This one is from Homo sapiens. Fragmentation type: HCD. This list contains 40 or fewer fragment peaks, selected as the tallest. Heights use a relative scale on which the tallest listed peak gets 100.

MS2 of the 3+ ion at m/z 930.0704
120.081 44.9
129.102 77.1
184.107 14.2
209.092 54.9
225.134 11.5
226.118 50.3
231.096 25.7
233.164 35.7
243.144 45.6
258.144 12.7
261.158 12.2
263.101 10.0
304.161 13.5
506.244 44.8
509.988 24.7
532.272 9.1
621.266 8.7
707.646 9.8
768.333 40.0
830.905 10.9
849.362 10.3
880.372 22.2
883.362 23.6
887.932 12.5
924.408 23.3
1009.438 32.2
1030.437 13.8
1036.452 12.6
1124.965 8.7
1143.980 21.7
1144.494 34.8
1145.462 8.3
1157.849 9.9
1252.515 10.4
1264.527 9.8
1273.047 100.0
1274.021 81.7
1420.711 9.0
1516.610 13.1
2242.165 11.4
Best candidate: NKPSIDDSRPMSANEDFDFDTEEK at M+1
Estimated confidence: fairly high
PTMs: none
Share of listed intensity explained: 55%
Protein match: Putative ankyrin repeat domain-containing protein 26-like protein (ANKRD26P1, Q6NSI1)
Residues: 269-292
Organism: Homo sapiens
Order taken from the database: N1-K2, P3-D7, S8-E15, T21-K24
Fragment matches:
- Imm-F, 120.081
- y1-H2O, 129.102
- b2-H2O, 225.134
- b2-NH3, 226.118
- internal TE, 231.096
- b2, 243.144
- y2-H2O, 258.144
- internal DF, 263.101
- y4, 506.244
- y5, 621.266
- y6, 768.333
- y7, 883.362
- y17^2, 1009.438
- y8, 1030.437
- y9, 1145.462
- y22-NH3^2, 1264.527
- y22^2, 1273.047